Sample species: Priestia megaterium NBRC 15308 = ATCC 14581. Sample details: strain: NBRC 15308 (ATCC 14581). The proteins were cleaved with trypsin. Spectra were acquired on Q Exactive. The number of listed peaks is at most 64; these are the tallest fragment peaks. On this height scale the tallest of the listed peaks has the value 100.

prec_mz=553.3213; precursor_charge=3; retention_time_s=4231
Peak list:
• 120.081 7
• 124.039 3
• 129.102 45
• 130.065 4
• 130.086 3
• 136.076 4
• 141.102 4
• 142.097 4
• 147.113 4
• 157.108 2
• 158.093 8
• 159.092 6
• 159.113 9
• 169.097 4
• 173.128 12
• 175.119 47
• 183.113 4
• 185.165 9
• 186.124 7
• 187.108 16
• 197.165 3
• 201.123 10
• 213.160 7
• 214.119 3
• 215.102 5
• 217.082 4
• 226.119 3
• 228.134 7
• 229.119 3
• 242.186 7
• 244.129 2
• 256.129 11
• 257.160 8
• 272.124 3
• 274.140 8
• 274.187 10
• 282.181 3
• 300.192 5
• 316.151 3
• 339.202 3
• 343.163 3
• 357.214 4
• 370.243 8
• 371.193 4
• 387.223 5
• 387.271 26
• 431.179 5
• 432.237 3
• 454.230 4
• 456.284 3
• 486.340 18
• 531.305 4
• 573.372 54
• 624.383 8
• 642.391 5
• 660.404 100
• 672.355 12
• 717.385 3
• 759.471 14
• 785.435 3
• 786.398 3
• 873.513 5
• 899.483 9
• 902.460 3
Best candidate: LKDVTDLNVSSVLVR
Confidence: confident, 99%
Other possibilities: n/a
PTMs: none; Formula: C72H128N20O24; Calculated mass: 1656.9410 Da; Mass error: +0.6 ppm; Matched intensity: 80%; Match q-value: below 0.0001; Protein: Cell wall-associated protease (wprA, A0A0B6AKP5); Protein positions: 306-320; Species: Priestia megaterium; Precursor neutral mass: 1656.942 Da; Residues the ladder does not order: L1-K2, T5-D6
Fragment ions:
157.11,y1-18
158.09,y1-17
159.11,VS-28 internal
169.10,VS-18 internal
173.13,VT-28 internal
175.12,y1
183.11,VT-18 internal
185.17,VL-28 internal
186.12,NV-28 internal
187.11,VS internal
201.12,VT internal
213.16,VL internal
214.12,NV internal
215.10,DV internal
217.08,TD internal
228.13,LN internal
229.12,DL internal
242.19,b2
244.13,KD internal
256.13,VSS-18 internal
257.16,y2-17
274.14,VSS internal
274.19,y2
282.18,SVL-18 internal
300.19,SVL internal
316.15,DVT internal
339.20,b3-18
343.16,DLN internal
357.21,b3
370.24,y3-17
387.22,SSVL internal
387.27,y3
431.18,DVTD internal
456.28,b4
486.34,y4
573.37,y5
642.39,y6-18
660.40,y6
672.36,b6
759.47,y7
785.44,b7
873.51,y8
899.48,b8